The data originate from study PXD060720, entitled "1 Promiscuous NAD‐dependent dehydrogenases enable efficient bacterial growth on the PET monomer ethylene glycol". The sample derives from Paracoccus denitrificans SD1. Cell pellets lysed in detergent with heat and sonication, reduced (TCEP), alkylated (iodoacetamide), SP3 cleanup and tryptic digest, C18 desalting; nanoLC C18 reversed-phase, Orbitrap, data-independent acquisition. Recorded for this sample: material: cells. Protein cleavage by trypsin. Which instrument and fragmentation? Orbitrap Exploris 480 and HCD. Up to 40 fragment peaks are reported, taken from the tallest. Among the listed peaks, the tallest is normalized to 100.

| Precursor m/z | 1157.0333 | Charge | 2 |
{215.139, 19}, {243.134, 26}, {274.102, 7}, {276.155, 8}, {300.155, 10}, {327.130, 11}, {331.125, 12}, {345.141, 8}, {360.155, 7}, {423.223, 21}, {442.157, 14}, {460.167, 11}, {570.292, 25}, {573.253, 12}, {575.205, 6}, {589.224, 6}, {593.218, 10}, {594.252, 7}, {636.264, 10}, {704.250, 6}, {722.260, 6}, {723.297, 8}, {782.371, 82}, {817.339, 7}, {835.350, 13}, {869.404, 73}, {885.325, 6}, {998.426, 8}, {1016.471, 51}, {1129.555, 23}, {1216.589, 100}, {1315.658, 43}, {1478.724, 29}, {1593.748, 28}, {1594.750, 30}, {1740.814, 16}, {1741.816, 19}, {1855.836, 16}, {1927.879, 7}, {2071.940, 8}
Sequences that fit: {"IEGSADFDYVSLFSPDFFEK": 0.99}
Chemical formula: C109H149N21O35 | Share of listed intensity explained: 86% | Taxon: Paracoccus denitrificans | Neutral mass: 2312.052 Da | Residues whose order the peaks leave open: I1-E2, S4-A5, P15-D16, E19-K20
Ion assignments:
y2 +EK	276.155
y3 +F	423.223
y4 +F	570.292
y6 +PD	782.371
y7 +S	869.404
y8 +F	1016.471
y9 +L	1129.555
y10 +S	1216.589
y11 +V	1315.658
y12 +Y	1478.724
y13 +D	1593.748
y14 +F	1740.814
y15 +D	1855.836
b2 +IE	243.134
b3 +G	300.155
b6 +SAD	573.253
b8 +FD	835.350
b8-H2O	817.339
a2	215.139
int EGS	274.102
int GSAD	331.125
int EGSA	345.141
int PDF	360.155
int PDFFE	636.264
y13 isotope	1594.750
y14 isotope	1741.816